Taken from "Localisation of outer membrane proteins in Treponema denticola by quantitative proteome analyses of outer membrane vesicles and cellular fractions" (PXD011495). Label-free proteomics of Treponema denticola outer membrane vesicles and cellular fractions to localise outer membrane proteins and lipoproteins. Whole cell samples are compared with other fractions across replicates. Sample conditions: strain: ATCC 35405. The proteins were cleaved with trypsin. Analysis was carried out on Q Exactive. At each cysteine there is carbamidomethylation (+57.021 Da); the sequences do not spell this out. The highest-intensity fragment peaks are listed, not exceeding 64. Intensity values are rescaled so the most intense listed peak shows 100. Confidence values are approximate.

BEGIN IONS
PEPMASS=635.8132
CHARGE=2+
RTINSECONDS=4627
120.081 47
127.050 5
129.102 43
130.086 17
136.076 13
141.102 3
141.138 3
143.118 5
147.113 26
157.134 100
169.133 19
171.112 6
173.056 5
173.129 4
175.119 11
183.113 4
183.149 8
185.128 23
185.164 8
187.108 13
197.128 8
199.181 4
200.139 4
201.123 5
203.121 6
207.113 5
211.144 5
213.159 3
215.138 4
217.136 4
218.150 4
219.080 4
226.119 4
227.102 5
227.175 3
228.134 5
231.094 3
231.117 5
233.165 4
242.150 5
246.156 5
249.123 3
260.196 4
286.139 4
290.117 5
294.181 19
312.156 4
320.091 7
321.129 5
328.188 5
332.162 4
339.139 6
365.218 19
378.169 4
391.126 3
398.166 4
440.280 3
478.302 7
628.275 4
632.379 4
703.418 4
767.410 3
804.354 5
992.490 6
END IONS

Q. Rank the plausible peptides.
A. AIGDM[Oxidation]AAM[Oxidation]IAFK (very strong)

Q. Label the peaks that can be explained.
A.
* 120.081 = immonium F
* 129.102 = y1-H2O
* 130.086 = y1-NH3
* 143.118 = int(IG-CO)
* 147.113 = y1
* 157.134 = a2
* 171.112 = int(IG)
* 173.056 = int(GD)
* 185.128 = b2
* 219.080 = int(M[Oxidation]A)
* 242.150 = b3
* 286.139 = int(IGD)
* 290.117 = int(M[Oxidation]AA)
* 294.181 = y2
* 320.091 = int(GDM[Oxidation])
* 332.162 = int(AM[Oxidation]I)
* 365.218 = y3
* 391.126 = int(GDM[Oxidation]A)
* 478.302 = y4
* 628.275 = b7-H2O
* 632.379 = y6-CH4SO
* 703.418 = y7-CH4SO
* 767.410 = y7

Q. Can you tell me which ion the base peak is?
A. The m/z 157.134 peak is a2, meaning the first 2 residues (AI), charge 1+, minus CO.

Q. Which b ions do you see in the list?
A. b2 and b3.